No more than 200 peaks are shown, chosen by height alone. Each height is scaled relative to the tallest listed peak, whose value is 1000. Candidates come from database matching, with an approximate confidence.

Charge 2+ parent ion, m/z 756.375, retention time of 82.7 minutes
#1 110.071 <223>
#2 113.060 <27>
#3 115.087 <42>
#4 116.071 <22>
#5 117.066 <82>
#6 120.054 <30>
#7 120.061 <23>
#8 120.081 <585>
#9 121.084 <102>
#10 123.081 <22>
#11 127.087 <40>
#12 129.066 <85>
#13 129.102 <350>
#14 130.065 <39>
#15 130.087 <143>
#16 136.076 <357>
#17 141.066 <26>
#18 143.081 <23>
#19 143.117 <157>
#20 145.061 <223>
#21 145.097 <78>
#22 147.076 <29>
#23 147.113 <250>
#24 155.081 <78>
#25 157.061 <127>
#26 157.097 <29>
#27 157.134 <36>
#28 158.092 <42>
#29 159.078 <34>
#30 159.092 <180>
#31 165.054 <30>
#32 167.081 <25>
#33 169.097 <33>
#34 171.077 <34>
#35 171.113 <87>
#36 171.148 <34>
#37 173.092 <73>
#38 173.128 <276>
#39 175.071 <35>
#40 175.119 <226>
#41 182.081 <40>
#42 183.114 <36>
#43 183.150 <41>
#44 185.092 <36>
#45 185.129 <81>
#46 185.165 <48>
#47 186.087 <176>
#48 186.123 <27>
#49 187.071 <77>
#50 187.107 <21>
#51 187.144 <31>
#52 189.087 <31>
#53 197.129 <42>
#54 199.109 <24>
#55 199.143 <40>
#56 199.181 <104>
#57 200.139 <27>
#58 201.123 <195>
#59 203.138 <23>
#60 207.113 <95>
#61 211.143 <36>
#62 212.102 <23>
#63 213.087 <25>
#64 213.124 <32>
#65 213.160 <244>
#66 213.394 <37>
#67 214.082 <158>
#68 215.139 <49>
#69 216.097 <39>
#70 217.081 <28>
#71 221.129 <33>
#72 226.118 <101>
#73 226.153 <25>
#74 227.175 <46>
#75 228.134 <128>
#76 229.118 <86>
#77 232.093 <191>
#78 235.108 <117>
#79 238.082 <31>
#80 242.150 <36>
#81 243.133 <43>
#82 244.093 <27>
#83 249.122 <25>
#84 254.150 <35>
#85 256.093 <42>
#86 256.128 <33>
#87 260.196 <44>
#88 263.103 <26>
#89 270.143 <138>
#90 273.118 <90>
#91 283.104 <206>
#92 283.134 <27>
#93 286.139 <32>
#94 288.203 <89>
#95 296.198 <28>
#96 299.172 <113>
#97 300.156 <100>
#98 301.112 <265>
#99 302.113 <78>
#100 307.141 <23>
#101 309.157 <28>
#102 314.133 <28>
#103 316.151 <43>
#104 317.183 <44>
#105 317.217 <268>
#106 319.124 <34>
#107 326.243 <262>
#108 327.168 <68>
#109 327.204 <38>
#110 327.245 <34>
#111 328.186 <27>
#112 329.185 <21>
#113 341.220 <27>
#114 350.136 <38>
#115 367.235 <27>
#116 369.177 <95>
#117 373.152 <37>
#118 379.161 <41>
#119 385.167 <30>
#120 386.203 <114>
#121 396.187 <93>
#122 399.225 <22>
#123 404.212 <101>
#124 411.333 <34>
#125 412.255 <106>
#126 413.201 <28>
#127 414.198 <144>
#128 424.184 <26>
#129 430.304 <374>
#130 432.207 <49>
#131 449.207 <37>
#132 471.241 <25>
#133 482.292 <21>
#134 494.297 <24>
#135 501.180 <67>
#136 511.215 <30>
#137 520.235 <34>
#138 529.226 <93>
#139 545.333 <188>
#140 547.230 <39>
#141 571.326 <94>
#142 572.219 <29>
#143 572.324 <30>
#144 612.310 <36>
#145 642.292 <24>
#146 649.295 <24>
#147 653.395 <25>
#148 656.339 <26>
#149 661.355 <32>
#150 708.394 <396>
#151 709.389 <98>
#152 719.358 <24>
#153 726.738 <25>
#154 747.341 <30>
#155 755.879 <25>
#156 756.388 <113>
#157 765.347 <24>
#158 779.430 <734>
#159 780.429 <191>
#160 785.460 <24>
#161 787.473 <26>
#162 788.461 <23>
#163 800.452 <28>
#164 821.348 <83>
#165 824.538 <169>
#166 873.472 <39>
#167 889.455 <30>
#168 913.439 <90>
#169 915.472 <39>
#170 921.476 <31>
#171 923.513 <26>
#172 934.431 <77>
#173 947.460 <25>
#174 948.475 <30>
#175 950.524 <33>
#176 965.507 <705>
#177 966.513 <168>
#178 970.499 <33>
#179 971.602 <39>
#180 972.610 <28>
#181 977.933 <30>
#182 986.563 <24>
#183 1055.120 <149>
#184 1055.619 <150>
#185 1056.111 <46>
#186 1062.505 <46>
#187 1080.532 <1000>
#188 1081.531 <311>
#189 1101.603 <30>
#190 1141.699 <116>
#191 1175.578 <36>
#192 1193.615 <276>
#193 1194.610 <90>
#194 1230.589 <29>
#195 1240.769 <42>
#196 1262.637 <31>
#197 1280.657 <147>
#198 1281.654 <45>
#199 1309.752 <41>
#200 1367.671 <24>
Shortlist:
- SGSSLDWAYDLGIK | firm
Modifications: none | Formula: C68H102N16O23 | Share of listed intensity explained: 52% | Backbone bonds with an ion: 12 of 13 | Protein: Mast cell carboxypeptidase A (CPA3, P15088) | Location: 359-372 | Protein's organism: Homo sapiens | Measured neutral mass: 1510.735 Da | Order taken from the database: S1-G2
Peak annotations:
117.066 → a2
129.102 → y1-H2O
130.087 → y1-NH3
136.076 → immonium Y
143.117 → int LG-CO
145.061 → b2
147.076 → int SS-CO
147.113 → y1
157.061 → int SS-H2O
159.092 → immonium W
171.113 → int LG
173.128 → int SL-CO
175.071 → int SS
183.114 → int SL-H2O
201.123 → int SL
207.113 → int AY-CO
214.082 → b3-H2O
229.118 → int LD
232.093 → b3
235.108 → int AY
260.196 → y2
286.139 → int DLG
301.112 → b4-H2O
302.113 → int DW
316.151 → int SLD
317.217 → y3
319.124 → b4
350.136 → int AYD
373.152 → int DWA
399.225 → int DLGI
404.212 → a5
414.198 → b5-H2O
430.304 → y4
432.207 → b5
529.226 → b6-H2O
545.333 → y5
547.230 → b6
708.394 → y6
779.430 → y7
780.429 → y7+i
948.475 → y8-NH3
965.507 → y8
966.513 → y8+i
1062.505 → y9-H2O
1080.532 → y9
1081.531 → y9+i
1193.615 → y10
1194.610 → y10+i
1262.637 → y11-H2O
1280.657 → y11
1281.654 → y11+i
1367.671 → y12

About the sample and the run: The biological source of the sample is Homo sapiens. Sample details: material: lung tissue; clinical group: lung adenocarcinoma tumor; method: nanoLC-MS/MS, Q Exactive Plus, data-dependent, label-free. Method used for fragmentation: HCD.